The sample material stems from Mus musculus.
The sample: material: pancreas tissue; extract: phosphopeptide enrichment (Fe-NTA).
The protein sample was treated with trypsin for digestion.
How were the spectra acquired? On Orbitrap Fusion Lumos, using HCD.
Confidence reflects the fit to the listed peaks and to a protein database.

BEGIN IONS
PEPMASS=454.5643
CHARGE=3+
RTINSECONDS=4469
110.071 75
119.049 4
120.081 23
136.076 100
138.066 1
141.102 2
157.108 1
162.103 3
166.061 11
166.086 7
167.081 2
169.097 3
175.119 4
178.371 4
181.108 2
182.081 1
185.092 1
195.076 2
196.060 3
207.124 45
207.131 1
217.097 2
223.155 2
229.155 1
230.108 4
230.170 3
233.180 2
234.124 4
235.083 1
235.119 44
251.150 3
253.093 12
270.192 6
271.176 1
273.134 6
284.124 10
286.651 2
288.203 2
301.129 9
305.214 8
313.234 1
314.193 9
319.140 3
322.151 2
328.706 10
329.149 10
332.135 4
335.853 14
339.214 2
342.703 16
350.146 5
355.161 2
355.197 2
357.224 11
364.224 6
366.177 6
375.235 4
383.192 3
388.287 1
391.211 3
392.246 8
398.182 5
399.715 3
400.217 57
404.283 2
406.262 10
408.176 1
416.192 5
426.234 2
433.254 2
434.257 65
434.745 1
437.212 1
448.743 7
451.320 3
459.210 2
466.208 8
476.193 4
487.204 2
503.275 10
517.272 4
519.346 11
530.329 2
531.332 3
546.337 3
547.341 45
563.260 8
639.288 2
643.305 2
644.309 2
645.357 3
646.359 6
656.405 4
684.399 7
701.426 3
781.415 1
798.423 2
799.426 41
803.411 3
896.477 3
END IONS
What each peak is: 166.09 = y1 +F, 329.15 = y2 +Y, 466.21 = y3 +H, 563.26 = y4 +P, 408.18 = y6 2+ +HD, 434.26 = b1 +[+304.2071]-E, 547.34 = b2 +L, 684.40 = b3 +H, 342.70 = b3 2+, 799.43 = b4 +D, 400.22 = b4 2+, 896.48 = b5 +P, 448.74 = b5 2+, 517.27 = b6 2+ +H, 781.42 = b4-H2O, 391.21 = b4-H2O 2+, 406.26 = a1, 519.35 = a2, 656.41 = a3, 207.12 = PH-CO internal, 223.16 = LH-CO internal, 235.12 = PH internal, 251.15 = LH internal, 253.09 = HD internal, 273.13 = HY-CO internal, 301.13 = HY internal, 350.15 = HDP internal, 366.18 = LHD internal, 398.18 = PHY internal, 487.20 = HDPH internal, 110.07 = Imm-H, 120.08 = Imm-F, 136.08 = Imm-Y, 305.21 = tag ion
Candidates, best first:
- [+304.2071]-ELHDPHYF (prob. 99%)
Modified residues: a TMTpro tag on the N-terminus
Error: -1.9 ppm
Matched intensity: 73%
Cleavages seen: 7 of 7
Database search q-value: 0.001
Specificity: one end was not made by the enzyme
Residues the ladder does not order: none